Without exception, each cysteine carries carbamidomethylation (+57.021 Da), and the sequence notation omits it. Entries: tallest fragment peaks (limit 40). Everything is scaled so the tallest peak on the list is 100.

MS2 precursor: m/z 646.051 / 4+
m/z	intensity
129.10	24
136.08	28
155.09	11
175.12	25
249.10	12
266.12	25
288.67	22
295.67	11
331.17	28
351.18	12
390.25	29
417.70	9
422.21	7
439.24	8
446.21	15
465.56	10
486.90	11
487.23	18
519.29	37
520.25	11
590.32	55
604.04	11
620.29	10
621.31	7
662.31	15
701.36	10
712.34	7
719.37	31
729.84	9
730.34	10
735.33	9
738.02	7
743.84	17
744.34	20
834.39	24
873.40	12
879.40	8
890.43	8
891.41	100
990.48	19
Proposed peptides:
* HQGVMVGMGQKDCYVGDEAQ(+0.98)SKR, 0.90
Modifications: deamidation on Q20 | Calculated monoisotopic mass: 2580.1519 Da | Share of listed intensity explained: 66% | Backbone bonds with an ion: 10 of 22 | Protein match: Beta-actin-like protein 2 (ACTBL2, Q562R1) | Taxon: Homo sapiens | Observed mass: 2580.175 Da | Stretches of unproven order: H1-Q2, G3-V4, M5-Y14, S21-K22
Peak labels: y8 at 891.41 | y5 at 590.32 | y4 at 519.29 | y6 at 719.37 | y3 at 390.25 | Imm-Y at 136.08 | y1 at 175.12 | b2 at 266.12 | y7 at 834.39 | y9 at 990.48 | y9-NH3++ at 487.23 | y8++ at 446.21 | y6-H2O++ at 351.18 | b2-NH3 at 249.10 | y8-H2O at 873.40 | y5++ at 295.67 | y6-H2O at 701.36 | y7++ at 417.70 | b9-H2O at 879.40 | b4 at 422.21

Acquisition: In terms of species, the sample is from Homo sapiens. Recorded for this sample: clinical group: histologically normal; time: fetal; material: testis; extract: basic reversed-phase peptide fractionation; method: basic reversed-phase fractionation, LTQ Orbitrap Elite; fraction: 25. The peptides result from digestion with trypsin. Dissociation method: HCD.